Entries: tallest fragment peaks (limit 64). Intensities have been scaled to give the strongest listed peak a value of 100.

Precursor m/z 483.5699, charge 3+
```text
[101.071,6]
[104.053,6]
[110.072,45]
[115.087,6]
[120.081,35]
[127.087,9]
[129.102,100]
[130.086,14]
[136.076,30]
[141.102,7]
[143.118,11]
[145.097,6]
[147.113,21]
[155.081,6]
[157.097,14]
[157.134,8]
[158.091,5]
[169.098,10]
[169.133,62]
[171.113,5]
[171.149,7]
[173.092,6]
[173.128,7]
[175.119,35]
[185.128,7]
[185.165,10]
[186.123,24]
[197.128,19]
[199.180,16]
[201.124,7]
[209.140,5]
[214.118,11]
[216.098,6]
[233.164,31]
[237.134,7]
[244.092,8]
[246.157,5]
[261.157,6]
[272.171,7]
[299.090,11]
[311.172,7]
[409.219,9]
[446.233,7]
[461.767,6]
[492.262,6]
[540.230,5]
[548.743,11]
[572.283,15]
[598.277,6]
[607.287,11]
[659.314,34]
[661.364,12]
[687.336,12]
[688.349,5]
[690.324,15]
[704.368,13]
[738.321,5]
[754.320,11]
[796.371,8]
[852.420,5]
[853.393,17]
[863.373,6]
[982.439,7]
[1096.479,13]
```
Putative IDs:
* GVPVNEGHSYAYR (prob. 99%)
Mods: none; Chemical formula: C64H93N19O20; Precursor error: +2.4 ppm; Explained intensity: 57%; Bond coverage: 10 of 12; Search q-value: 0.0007; Neutral mass: 1447.688 Da; Residues whose order the peaks leave open: G1-V2, A11-Y12
Peak identities: Imm-H 110.072, a2 129.102, Imm-Y 136.076, b2 157.097, y1-NH3 158.091, VP-CO internal 169.133, y1 175.119, VN-CO internal 186.123, VP internal 197.128, VN internal 214.118, NE-CO internal 216.098, NE internal 244.092, PVN internal 311.172, y3 409.219, y9-NH3++ 540.230, y9++ 548.743, y4 572.283, y10++ 598.277, y5 659.314, y12-H2O++ 687.336, y6 796.371, y7 853.393, y8 982.439, y9 1096.479

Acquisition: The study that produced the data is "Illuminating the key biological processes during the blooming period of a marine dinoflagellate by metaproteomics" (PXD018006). Species of origin: Prorocentrum donghaiense. Sample conditions: material: cells (field phytoplankton); setting: coastal sea, dinoflagellate bloom area; extract: tryptic peptides, high-pH reversed-phase fraction. Enzymatic digestion was performed using trypsin. Instrument: Q Exactive HF, HCD.